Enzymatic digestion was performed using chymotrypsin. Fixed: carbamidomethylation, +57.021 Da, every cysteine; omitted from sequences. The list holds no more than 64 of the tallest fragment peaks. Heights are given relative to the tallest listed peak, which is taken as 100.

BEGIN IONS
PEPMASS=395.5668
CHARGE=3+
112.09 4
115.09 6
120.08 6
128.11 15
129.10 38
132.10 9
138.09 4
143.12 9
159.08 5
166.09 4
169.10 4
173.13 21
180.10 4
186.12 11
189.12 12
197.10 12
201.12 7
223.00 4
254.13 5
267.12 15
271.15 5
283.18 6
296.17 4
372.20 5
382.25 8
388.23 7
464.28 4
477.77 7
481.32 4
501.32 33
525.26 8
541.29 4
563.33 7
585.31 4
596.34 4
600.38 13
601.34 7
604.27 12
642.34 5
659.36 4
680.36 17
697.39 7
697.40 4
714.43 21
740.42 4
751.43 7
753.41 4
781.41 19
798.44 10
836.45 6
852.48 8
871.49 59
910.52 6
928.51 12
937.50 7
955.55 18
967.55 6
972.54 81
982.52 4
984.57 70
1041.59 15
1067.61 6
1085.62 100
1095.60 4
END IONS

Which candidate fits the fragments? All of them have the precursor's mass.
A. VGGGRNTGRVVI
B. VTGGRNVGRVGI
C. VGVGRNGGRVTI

Result: B, VTGGRNVGRVGI.

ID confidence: very strong, 99%
Fragment matches: 112.09 imm. R-NH3, 132.10 y1, 173.13 a2, 189.12 y2, 201.12 b2, 271.15 internal GGR, 372.20 internal TGGR, 464.28 y9^2+, 501.32 y5, 585.31 b6, 600.38 y6, 697.40 y7-NH3, 714.43 y7, 910.52 y9-NH3, 967.55 y10-NH3, 984.57 y10, 1067.61 y11-H2O, 1085.62 y11